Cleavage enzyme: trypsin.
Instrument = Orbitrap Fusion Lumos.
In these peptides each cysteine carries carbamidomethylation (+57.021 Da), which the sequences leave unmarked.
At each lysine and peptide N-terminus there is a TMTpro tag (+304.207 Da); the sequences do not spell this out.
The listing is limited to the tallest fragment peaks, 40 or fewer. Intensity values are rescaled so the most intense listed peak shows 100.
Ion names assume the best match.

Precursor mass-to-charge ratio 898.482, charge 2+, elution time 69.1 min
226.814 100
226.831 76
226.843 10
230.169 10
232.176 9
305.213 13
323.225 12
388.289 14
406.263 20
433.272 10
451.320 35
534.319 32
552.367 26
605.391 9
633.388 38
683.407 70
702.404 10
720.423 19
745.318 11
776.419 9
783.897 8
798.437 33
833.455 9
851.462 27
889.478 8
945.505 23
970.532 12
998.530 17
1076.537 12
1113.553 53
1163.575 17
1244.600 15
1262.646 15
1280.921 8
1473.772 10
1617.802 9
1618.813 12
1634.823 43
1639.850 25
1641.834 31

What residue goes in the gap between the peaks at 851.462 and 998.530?
A gap of 147.068 fits phenylalanine (F), residue mass 147.068.

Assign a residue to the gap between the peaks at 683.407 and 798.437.
Spacing 115.030 -> aspartate (D), residue mass 115.027.

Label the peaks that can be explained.
305.21 [intact tag], 406.26 [b1], 451.32 [y1], 534.32 [b2], 552.37 [y2], 605.39 [a3], 633.39 [b3], 683.41 [y3], 702.40 [b4-18], 720.42 [b4], 798.44 [y4], 833.46 [b5-18], 851.46 [b5], 889.48 [parent-18(2+)], 945.51 [y5], 970.53 [a6], 998.53 [b6], 1076.54 [y6], 1113.55 [b7], 1163.58 [y7], 1244.60 [b8], 1262.65 [y8]

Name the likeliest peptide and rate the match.
TQVSMFDMTK - very strong